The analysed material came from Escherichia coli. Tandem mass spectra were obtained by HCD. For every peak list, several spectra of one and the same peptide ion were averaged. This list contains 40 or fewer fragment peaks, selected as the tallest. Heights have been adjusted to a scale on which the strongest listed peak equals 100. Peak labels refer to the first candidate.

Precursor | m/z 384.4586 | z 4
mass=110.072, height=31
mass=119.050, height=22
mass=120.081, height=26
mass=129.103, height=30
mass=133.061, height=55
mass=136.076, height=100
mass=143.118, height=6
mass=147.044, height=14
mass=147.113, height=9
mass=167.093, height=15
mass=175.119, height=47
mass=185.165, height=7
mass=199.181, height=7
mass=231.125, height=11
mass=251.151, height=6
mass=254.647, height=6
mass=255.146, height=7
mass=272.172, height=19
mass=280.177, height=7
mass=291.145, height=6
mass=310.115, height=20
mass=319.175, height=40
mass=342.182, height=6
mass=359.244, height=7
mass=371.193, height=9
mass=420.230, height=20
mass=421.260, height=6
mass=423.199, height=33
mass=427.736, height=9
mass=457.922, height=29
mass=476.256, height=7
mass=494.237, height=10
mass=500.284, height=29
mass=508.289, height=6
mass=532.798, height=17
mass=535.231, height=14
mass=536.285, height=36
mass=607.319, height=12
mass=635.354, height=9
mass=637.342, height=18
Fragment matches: y1+ (175.119); y2+ (272.172); y4+ (500.284); y5+ (637.342); y5++ (319.175); y8++ (476.256); y9++ (532.798); y10+++ (420.230); y11+++ (457.922); y2-NH3+ (255.146); LH(cam)L internal (421.260); H(cam)LAD internal (494.237); immonium H (110.072); immonium Y (136.076)
Interpretation: YLH(cam)LADKHDLPR (moderate, 65%); or (cam)-YLHLADKHDLPR (very low, 30%)
The peaks do not settle the modification site.
From protein: Protein tas (tas, P0A9T4); Organism: Escherichia coli